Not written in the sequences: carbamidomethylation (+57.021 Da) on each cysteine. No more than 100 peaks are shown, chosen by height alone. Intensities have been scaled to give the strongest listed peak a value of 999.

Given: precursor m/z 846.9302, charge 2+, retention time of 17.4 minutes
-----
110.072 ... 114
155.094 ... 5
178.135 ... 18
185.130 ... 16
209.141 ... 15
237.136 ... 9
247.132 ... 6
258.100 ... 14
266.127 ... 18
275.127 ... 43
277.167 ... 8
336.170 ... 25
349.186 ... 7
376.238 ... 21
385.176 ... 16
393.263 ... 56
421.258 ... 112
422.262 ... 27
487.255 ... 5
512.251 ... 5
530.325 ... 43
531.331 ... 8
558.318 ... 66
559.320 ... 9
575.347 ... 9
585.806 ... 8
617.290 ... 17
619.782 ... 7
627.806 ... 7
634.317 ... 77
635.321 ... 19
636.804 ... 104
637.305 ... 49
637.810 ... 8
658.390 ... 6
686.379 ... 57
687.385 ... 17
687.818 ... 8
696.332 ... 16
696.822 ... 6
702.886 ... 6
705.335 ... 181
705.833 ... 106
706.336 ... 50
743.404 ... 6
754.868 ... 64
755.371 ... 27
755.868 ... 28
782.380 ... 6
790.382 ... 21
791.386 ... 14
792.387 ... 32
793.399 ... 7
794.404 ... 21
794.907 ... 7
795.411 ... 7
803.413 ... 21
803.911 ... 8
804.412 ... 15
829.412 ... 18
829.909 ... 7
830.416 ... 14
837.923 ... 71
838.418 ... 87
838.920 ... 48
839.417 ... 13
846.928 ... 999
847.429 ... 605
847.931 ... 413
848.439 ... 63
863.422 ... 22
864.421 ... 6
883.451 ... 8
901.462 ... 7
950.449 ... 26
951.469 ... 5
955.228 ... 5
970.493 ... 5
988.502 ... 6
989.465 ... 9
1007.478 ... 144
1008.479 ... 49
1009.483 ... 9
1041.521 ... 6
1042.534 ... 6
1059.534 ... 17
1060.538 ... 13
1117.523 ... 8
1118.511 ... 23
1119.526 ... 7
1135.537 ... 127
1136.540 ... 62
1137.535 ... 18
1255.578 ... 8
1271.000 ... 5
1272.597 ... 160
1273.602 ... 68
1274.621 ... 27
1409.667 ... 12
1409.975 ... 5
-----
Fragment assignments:
- y3, 349.19
- y6, 634.32
- y8, 792.39
- y9, 863.42
- y10, 950.45
- y11, 1007.48
- y12, 1135.54
- y13, 1272.60
- y13++, 636.80
- y14, 1409.67
- y14++, 705.34
- y15++, 754.87
- y16++, 790.38
- b2, 185.13
- b4, 421.26
- b5, 558.32
- b6, 686.38
- b7, 743.40
- b9, 901.46
- b10, 988.50
- b11, 1059.53
- b16++, 794.40
- y6-NH3, 617.29
- y11-H2O, 989.47
- y12-H2O, 1117.52
- y12-NH3, 1118.51
- y13-NH3, 1255.58
- y13-H2O++, 627.81
- y14-H2O++, 696.33
- y14-NH3++, 696.82
- b9-H2O, 883.45
- b10-H2O, 970.49
- b11-H2O, 1041.52
- a4, 393.26
- a5, 530.33
- prec-H2O++, 837.92
- prec-NH3++, 838.42
- prec++, 846.93
- int. VH-CO, 209.14
- int. VH, 237.14
- int. HH-CO, 247.13
- int. HQ, 266.13
- int. HH, 275.13
- Imm-H, 110.07
- b4 isotope, 422.26
- a5 isotope, 531.33
- b5 isotope, 559.32
- y6 isotope, 635.32
- y13++ isotope, 637.31
- y13++ 2nd isotope, 637.81
- b6 isotope, 687.39
- y14++ isotope, 705.83
- y14++ 2nd isotope, 706.34
- y15++ isotope, 755.37
- y15++ 2nd isotope, 755.87
- b16++ isotope, 794.91
- b16++ 2nd isotope, 795.41
- prec-NH3++ isotope, 838.92
- prec-NH3++ 2nd isotope, 839.42
- prec++ isotope, 847.43
- prec++ 2nd isotope, 847.93
- prec++ 3rd isotope, 848.44
- y9 isotope, 864.42
- y11 isotope, 1008.48
- y11 2nd isotope, 1009.48
- b11-H2O isotope, 1042.53
- b11 isotope, 1060.54
- y12 isotope, 1136.54
- y12 2nd isotope, 1137.54
- y13 isotope, 1273.60
Assignment: LAVHHQGSASAPSTSRS
Confidence: firm
Could also be: none
Formula: C69H113N25O25 | Matched intensity: 93% | Species: Homo sapiens

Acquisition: Sample origin: Homo sapiens. Fragmented using HCD.